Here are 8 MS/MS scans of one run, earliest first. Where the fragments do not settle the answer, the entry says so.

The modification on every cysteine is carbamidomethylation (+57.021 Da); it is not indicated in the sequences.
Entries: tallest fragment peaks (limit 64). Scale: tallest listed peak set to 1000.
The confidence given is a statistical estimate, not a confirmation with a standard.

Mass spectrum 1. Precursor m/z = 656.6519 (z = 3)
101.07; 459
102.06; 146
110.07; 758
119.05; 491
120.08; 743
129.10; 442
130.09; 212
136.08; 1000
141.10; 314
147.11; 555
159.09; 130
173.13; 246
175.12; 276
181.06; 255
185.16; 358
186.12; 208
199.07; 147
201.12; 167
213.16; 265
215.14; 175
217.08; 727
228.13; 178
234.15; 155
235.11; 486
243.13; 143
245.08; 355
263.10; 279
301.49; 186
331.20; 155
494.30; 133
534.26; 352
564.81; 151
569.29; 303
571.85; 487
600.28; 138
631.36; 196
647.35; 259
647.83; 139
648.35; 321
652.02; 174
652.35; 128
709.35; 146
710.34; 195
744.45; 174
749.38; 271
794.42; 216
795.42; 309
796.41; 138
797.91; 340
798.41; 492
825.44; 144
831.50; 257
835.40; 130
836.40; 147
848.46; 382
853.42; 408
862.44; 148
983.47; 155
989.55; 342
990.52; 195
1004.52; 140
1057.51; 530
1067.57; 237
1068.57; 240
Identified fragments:
m/z 147.11: y1 +K
m/z 494.30: y4 +SFL
m/z 631.36: y5 +H
m/z 744.45: y6 +L
m/z 1067.57: y9 +GHE
m/z 652.35: y11(2+) +HV
m/z 797.91: y14(2+) +GSF
m/z 245.08: b2 +DE
m/z 129.10: y1-18
m/z 130.09: y1-17
m/z 853.42: y15-17(2+)
m/z 217.08: a2
m/z 101.07: Q immonium
m/z 102.06: E immonium
m/z 110.07: H immonium
m/z 120.08: F immonium
m/z 798.41: y14(2+) iso1
m/z 1068.57: y9 iso1
ID: DEQGSFHVGHELHSFLK selected as M+1
Confidence: 98%
Theoretical neutral mass: 1965.9333 Da
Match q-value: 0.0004
Observed mass: 1966.934 Da (M+1 peak)

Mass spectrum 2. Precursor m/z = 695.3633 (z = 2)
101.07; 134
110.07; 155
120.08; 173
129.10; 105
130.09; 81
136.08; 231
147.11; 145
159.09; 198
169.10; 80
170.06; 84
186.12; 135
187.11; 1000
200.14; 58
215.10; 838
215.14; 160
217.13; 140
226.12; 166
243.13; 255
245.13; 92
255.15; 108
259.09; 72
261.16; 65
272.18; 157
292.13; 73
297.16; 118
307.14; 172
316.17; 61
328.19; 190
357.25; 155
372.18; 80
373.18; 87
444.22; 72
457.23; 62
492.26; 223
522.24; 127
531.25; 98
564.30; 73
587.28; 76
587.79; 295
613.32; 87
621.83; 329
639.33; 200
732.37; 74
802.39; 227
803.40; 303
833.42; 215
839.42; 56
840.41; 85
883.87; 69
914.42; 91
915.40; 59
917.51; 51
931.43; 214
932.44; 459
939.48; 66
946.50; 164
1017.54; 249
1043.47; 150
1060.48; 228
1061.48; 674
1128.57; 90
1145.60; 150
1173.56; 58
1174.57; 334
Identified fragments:
m/z 147.11: y1 +K
m/z 357.25: y3 +PL
m/z 732.37: y6 +CNT
m/z 833.42: y7 +T
m/z 946.50: y8 +L
m/z 1017.54: y9 +A
m/z 1145.60: y10 +Q
m/z 621.83: y11(2+) +P
m/z 245.13: b2 +FP
m/z 373.18: b3 +Q
m/z 444.22: b4 +A
m/z 932.44: b8
m/z 129.10: y1-18
m/z 130.09: y1-17
m/z 1128.57: y10-17
m/z 564.30: y10-18(2+)
m/z 613.32: y11-17(2+)
m/z 914.42: b8-18
m/z 915.40: b8-17
m/z 217.13: a2
m/z 297.16: int PQA
m/z 101.07: Q immonium
m/z 120.08: F immonium
ID: FPQALTCNTPLK
Confidence: 99%
Theoretical neutral mass: 1388.7122 Da
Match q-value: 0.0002
Observed mass: 1388.712 Da

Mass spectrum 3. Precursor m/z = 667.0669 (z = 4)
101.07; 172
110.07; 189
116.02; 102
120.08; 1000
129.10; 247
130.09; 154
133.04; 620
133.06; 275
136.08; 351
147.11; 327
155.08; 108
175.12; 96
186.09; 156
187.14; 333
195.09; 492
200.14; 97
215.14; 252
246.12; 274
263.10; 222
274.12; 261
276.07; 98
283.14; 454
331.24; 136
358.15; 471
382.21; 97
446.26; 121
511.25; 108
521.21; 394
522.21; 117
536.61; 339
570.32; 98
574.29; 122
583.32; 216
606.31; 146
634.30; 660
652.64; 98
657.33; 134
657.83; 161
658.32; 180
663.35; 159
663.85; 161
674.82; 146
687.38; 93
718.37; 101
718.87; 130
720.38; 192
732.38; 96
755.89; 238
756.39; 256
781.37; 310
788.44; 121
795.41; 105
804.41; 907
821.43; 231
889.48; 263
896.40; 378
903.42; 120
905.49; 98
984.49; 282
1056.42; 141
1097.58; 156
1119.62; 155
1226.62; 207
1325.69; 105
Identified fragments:
m/z 147.11: y1 +K
m/z 331.24: y3 +AL
m/z 446.26: y4 +D
m/z 583.32: y5 +H
m/z 720.38: y6 +H
m/z 821.43: y7 +T
m/z 984.49: y8 +Y
m/z 1097.58: y9 +L
m/z 1226.62: y10 +E
m/z 1325.69: y11 +V
m/z 663.35: y11(2+)
m/z 755.89: y13(2+) +GQ
m/z 804.41: y14(2+) +P
m/z 536.61: y14(3+)
m/z 195.09: b2 +GH
m/z 358.15: b3 +Y
m/z 521.21: b4 +Y
m/z 634.30: b5 +L
m/z 781.37: b6 +F
m/z 896.40: b7 +D
m/z 129.10: y1-18
m/z 130.09: y1-17
m/z 718.37: y12-18(2+)
m/z 718.87: y12-17(2+)
m/z 795.41: y14-18(2+)
m/z 606.31: a5
m/z 155.08: int PG
m/z 186.09: int GQ
m/z 263.10: int FD
m/z 276.07: int DC
m/z 283.14: int PGQ
m/z 382.21: int PGQV
m/z 511.25: int PGQVE
m/z 101.07: Q immonium
m/z 110.07: H immonium
m/z 120.08: F immonium
m/z 133.04: C(cam) immonium
m/z 136.08: Y immonium
m/z 663.85: y11(2+) iso1
m/z 756.39: y13(2+) iso1
ID: GHYYLFDCPGQVELYTHHDALK selected as M+2
Confidence: 99%
Theoretical neutral mass: 2662.2275 Da
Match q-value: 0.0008
Observed mass: 2664.238 Da (M+2 peak)

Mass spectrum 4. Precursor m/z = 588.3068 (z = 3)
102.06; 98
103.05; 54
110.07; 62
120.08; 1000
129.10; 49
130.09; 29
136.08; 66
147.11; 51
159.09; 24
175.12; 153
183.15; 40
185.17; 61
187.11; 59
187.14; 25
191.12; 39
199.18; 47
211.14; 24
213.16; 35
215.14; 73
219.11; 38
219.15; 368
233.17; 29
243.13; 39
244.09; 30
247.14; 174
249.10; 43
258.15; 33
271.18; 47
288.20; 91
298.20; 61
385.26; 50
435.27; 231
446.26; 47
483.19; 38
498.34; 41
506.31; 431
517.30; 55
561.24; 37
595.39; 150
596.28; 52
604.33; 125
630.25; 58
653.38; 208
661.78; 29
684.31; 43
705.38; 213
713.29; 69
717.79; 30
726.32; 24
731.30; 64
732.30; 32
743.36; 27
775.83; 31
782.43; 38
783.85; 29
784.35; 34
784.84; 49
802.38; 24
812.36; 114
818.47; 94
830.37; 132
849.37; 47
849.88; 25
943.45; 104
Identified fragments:
m/z 147.11: y1 +K
m/z 446.26: y4 +GLE
m/z 517.30: y5 +A
m/z 604.33: y6 +S
m/z 705.38: y7 +T
m/z 818.47: y8 +I
m/z 483.19: b4
m/z 630.25: b5 +F
m/z 731.30: b6 +T
m/z 830.37: b7 +V
m/z 943.45: b8 +I
m/z 129.10: y1-18
m/z 130.09: y1-17
m/z 258.15: y2-18
m/z 713.29: b6-18
m/z 812.36: b7-18
m/z 185.17: int VI-28
m/z 187.14: int IT-28
m/z 213.16: int VI
m/z 215.14: int IT
m/z 243.13: int LE
m/z 102.06: E immonium
m/z 110.07: H immonium
m/z 120.08: F immonium
ID: DETHFTVIITSAGLEK selected as M+2
Confidence: 99%
Theoretical neutral mass: 1759.8992 Da
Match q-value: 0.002
Observed mass: 1761.899 Da (M+2 peak)

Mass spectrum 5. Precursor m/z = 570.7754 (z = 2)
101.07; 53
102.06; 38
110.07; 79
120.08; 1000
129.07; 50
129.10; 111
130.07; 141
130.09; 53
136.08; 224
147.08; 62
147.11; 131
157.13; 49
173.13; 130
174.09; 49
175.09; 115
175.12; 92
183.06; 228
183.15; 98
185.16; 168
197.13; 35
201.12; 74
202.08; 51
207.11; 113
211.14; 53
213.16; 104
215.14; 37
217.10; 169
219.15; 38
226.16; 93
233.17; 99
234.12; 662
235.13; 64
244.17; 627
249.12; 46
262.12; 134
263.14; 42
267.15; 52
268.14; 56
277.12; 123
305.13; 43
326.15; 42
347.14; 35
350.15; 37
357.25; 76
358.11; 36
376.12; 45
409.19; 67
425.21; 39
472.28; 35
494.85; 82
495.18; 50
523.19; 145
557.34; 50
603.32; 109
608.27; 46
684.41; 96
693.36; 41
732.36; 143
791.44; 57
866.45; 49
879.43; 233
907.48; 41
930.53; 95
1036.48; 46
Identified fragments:
m/z 147.11: y1 +K
m/z 244.17: y2 +P
m/z 357.25: y3 +I
m/z 472.28: y4 +D
m/z 603.32: y5 +M
m/z 732.36: y6 +E
m/z 879.43: y7 +F
m/z 262.12: b2 +NF
m/z 409.19: b3 +F
m/z 129.10: y1-18
m/z 130.09: y1-17
m/z 226.16: y2-18
m/z 234.12: a2
m/z 183.15: int IP-28
m/z 211.14: int IP
m/z 249.12: int FE-28
m/z 277.12: int FE
m/z 358.11: int EMD-18
m/z 376.12: int EMD
m/z 523.19: int FEMD
m/z 102.06: E immonium
m/z 120.08: F immonium
ID: NFFEMDIPK
Confidence: 99%
Theoretical neutral mass: 1139.5321 Da
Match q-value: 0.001
Observed mass: 1139.536 Da

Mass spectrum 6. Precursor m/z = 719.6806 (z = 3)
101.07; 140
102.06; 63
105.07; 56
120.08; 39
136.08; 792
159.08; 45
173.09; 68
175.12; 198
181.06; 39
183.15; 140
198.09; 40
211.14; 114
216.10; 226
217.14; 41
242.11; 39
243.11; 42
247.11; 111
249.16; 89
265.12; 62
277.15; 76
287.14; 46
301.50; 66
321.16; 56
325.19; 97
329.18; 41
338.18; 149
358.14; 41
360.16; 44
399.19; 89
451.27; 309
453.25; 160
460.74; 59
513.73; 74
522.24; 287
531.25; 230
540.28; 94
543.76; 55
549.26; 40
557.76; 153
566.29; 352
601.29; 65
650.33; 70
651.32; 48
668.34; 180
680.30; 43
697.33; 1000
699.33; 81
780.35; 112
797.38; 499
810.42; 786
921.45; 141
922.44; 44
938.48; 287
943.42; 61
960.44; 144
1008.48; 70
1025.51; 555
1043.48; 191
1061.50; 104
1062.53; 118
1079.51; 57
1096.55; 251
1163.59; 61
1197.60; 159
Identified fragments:
m/z 175.12: y1 +R
m/z 338.18: y2 +Y
m/z 451.27: y3 +L
m/z 566.29: y4 +D
m/z 697.33: y5 +M
m/z 810.42: y6 +I
m/z 938.48: y7 +Q
m/z 1025.51: y8 +S
m/z 1096.55: y9 +A
m/z 1197.60: y10 +T
m/z 211.14: b2 +PL
m/z 325.19: b3 +N
m/z 453.25: b4 +Q
m/z 540.28: b5 +S
m/z 668.34: b6 +Q
m/z 797.38: b7 +E
m/z 960.44: b8 +Y
m/z 321.16: y2-17
m/z 680.30: y5-17
m/z 921.45: y7-17
m/z 460.74: y7-18(2+)
m/z 1008.48: y8-17
m/z 1079.51: y9-17
m/z 650.33: b6-18
m/z 651.32: b6-17
m/z 780.35: b7-17
m/z 943.42: b8-17
m/z 1043.48: b9-18
m/z 183.15: a2
m/z 159.08: int AS
m/z 173.09: int TA
m/z 198.09: int QS-18
m/z 216.10: int QS
m/z 243.11: int NQ
m/z 247.11: int YT-18
m/z 249.16: int LY-28
m/z 265.12: int YT
m/z 277.15: int LY
m/z 287.14: int ASQ
m/z 329.18: int SQI
m/z 360.16: int IMD
m/z 101.07: Q immonium
m/z 102.06: E immonium
m/z 136.08: Y immonium
ID: PLNQSQEYTASQIMDLYR
Confidence: 99%
Theoretical neutral mass: 2156.0208 Da
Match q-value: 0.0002
Observed mass: 2156.020 Da

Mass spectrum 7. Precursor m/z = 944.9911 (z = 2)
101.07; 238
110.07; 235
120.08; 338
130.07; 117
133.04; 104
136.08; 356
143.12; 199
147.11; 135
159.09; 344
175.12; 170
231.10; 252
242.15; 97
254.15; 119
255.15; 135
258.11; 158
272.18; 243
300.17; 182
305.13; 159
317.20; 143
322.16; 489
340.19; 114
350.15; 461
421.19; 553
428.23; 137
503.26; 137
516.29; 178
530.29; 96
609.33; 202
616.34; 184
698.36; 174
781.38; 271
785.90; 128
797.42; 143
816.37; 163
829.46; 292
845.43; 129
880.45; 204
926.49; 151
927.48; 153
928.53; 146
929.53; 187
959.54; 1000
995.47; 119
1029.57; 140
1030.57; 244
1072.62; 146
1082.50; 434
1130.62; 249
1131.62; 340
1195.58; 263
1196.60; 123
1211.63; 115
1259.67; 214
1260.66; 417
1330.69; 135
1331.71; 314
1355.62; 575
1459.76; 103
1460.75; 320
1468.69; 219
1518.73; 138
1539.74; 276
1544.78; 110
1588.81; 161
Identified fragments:
m/z 175.12: y1 +R
m/z 317.20: y3 +AA
m/z 503.26: y5 +AD
m/z 616.34: y6 +L
m/z 829.46: y8 +NV
m/z 928.53: y9 +V
m/z 1029.57: y10 +T
m/z 1130.62: y11 +T
m/z 1259.67: y12 +E
m/z 1330.69: y13 +A
m/z 1459.76: y14 +E
m/z 300.17: b2 +WL
m/z 428.23: b3 +Q
m/z 785.90: y15-17(2+)
m/z 272.18: a2
m/z 101.07: Q immonium
m/z 159.09: W immonium
m/z 929.53: y9 iso1
m/z 1131.62: y11 iso1
m/z 1460.75: y14 iso1
ID: WLQEAETTVNVLADAAR selected as M+2
Confidence: 99%
Theoretical neutral mass: 1885.9534 Da
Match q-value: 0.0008
Observed mass: 1887.968 Da (M+2 peak)

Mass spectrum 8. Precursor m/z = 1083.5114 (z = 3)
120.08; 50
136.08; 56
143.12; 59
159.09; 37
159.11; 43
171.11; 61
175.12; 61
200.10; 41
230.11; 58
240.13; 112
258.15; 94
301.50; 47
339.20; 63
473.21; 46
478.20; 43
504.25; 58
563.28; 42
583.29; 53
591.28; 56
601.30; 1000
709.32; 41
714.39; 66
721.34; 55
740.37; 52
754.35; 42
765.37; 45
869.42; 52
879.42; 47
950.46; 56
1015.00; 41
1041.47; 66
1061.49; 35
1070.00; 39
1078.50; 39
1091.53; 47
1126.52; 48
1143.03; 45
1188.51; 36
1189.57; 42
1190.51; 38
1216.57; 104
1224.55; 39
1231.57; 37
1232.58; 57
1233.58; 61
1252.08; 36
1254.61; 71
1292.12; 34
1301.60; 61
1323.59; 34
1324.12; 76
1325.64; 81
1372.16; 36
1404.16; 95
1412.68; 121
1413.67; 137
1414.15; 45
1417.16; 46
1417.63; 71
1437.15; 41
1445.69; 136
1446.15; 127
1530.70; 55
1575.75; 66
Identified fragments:
m/z 175.12: y1 +R
m/z 740.37: y6
m/z 869.42: y7 +E
m/z 1041.47: y9 +GD
m/z 1188.51: y10 +M[Oxidation]
m/z 1301.60: y11 +L
m/z 765.37: y13(2+) +LD
m/z 1078.50: y20(2+)
m/z 1143.03: y21(2+) +E
m/z 1216.57: y22(2+) +F
m/z 1252.08: y23(2+) +A
m/z 1324.12: y25(2+) +GS
m/z 1417.16: y27(2+) +GE
m/z 171.11: b2 +GL
m/z 258.15: b3 +S
m/z 1070.00: y20-17(2+)
m/z 1292.12: y25-64(2+)
m/z 1437.15: y28-17(2+)
m/z 240.13: b3-18
m/z 339.20: b4-18
m/z 1530.70: b17-17
m/z 1414.15: b29-18(2+)
m/z 143.12: a2
m/z 200.10: int AAG
m/z 120.08: F immonium
ID: GLSVGGEGSAFEQ[Deamidated]QAAGAVLDLM[Oxidation]GDESHNLNR selected as M+2
Confidence: 45%
Runners-up: GLSVGGEGSAFEQQ[Deamidated]AAGAVLDLM[Oxidation]GDESHNLNR selected as M+2 (confidence 45%)
Observed mass: 3247.512 Da (M+2 peak)

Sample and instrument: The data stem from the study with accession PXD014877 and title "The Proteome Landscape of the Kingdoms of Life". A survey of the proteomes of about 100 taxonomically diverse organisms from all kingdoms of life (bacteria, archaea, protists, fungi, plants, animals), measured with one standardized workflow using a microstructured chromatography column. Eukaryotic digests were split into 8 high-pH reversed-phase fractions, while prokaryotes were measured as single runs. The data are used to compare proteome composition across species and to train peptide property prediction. The sample: organism: Gallus gallus; fraction: high-pH fraction 7. Proteolysis: trypsin. Instrument: Q Exactive (fragmentation by HCD).